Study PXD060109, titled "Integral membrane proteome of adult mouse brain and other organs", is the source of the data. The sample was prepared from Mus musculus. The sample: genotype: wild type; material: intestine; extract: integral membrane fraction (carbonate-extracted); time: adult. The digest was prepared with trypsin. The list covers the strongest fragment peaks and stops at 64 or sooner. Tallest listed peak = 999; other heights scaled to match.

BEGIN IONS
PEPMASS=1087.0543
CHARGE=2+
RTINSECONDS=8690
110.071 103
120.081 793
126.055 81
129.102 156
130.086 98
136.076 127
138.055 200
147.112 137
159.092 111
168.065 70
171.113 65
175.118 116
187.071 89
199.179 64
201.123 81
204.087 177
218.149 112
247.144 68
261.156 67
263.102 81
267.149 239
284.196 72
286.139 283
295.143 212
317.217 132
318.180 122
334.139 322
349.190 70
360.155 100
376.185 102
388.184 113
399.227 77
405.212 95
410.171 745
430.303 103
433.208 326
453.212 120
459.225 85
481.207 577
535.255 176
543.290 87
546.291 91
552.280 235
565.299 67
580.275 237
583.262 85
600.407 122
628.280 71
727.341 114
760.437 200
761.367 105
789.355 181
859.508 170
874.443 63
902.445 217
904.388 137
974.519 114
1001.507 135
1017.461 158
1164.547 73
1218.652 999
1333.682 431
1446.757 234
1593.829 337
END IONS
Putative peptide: FFDAVFLDPFDVC(cam)GLIVAK, 99%
Modified residues: carbamidomethylation on C13
Chemical formula: C105H153N21O27S
Error: -1.2 ppm
Bond coverage: 14 of 18
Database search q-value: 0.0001
Precursor neutral mass: 2172.094 Da
Residues whose order the peaks leave open: P9-D11, G14-L15
Ion assignments: y1 = 147.112 | y2 = 218.149 | y3 = 317.217 | y4 = 430.303 | y6 = 600.407 | y7 = 760.437 | y8 = 859.508 | y11 = 1218.652 | y12 = 1333.682 | y13 = 1446.757 | y14 = 1593.829 | b2 = 295.143 | b3 = 410.171 | b4 = 481.207 | b5 = 580.275 | b6 = 727.341 | y1-H2O = 129.102 | y1-NH3 = 130.086 | y2-NH3 = 201.123 | a2 = 267.149 | a4 = 453.212 | a5 = 552.280 | int. AV = 171.113 | int. DA = 187.071 | int. VF = 247.144 | int. FD = 263.102 | int. GLI = 284.196 | int. DAV = 286.139 | int. AVF = 318.180 | int. FDA = 334.139 | int. DPF = 360.155 | int. FLD = 376.185 | int. FDAV = 433.208 | int. PFDV = 459.225 | F immonium = 120.081